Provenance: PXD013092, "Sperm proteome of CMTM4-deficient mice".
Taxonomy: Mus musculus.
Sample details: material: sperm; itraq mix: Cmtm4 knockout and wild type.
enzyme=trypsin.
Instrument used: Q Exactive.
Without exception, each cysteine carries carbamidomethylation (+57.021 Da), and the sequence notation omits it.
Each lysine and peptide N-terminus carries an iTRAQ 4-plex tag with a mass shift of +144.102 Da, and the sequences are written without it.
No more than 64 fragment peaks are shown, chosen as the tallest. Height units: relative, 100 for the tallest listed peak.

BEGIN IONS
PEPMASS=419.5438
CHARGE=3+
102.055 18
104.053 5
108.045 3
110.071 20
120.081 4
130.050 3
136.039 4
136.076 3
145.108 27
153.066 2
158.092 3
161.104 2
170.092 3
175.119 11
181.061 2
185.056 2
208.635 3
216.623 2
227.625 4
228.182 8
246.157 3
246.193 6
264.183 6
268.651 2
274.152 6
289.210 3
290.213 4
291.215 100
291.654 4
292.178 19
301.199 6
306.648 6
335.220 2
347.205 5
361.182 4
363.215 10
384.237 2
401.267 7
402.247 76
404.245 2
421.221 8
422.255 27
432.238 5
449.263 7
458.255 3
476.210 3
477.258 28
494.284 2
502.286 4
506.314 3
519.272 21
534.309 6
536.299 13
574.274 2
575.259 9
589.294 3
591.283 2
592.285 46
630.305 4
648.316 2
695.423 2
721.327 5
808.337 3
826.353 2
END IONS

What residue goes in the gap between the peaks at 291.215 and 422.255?
It works out to 131.040, which fits methionine (M) (residue mass 131.040).

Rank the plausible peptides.
FANDENMK (99%)

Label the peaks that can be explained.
{"291.215": "y1", "422.255": "y2", "536.299": "y3", "268.651": "y3++", "292.178": "b1", "363.215": "b2", "477.258": "b3", "592.285": "b4", "721.327": "b5", "404.245": "y2-H2O", "519.272": "y3-NH3", "648.316": "y4-NH3", "574.274": "b4-H2O", "575.259": "b4-NH3", "264.183": "a1", "335.220": "a2", "449.263": "a3", "102.055": "imm. E", "104.053": "imm. M", "120.081": "imm. F", "145.108": "tag ion"}

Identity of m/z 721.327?
The identity of the m/z 721.327 peak is b5: the first 5 residues (FANDE), charge 1+.